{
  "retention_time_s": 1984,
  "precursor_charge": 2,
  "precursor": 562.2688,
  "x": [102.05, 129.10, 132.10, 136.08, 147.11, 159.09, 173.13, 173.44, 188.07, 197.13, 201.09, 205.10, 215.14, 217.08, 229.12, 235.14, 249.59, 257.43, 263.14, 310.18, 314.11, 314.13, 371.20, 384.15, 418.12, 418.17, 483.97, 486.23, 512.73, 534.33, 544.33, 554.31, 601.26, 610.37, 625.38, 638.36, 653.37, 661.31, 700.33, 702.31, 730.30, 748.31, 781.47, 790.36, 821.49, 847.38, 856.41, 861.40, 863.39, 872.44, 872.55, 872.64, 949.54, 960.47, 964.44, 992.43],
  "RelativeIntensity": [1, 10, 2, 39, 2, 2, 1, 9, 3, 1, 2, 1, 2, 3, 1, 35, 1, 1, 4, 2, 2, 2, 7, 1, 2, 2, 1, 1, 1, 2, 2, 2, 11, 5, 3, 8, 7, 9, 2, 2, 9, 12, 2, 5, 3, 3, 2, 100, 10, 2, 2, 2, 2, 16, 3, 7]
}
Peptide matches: {"YVAEREDEL": "near certain"}
Chemical formula: C48H74N12O19 | Calculated mass: 1122.5193 Da | Error: +3.3 ppm | Share of listed intensity explained: 63% | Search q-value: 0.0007 | Protein's organism: Homo sapiens | Residues whose order the peaks leave open: R5-D7
Peaks accounted for: 102.05 (imm. E) | 132.10 (y1) | 136.08 (imm. Y) | 201.09 (internal AE) | 235.14 (a2) | 263.14 (b2) | 486.23 (internal AERE) | 661.31 (y5) | 790.36 (y6) | 861.40 (y7) | 863.39 (b7) | 960.47 (y8) | 964.44 (a8) | 992.43 (b8)

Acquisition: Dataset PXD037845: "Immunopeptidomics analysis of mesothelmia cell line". Species sampled: Homo sapiens. No digest: the peptides were measured without adding a protease. Spectra were acquired on Orbitrap Fusion.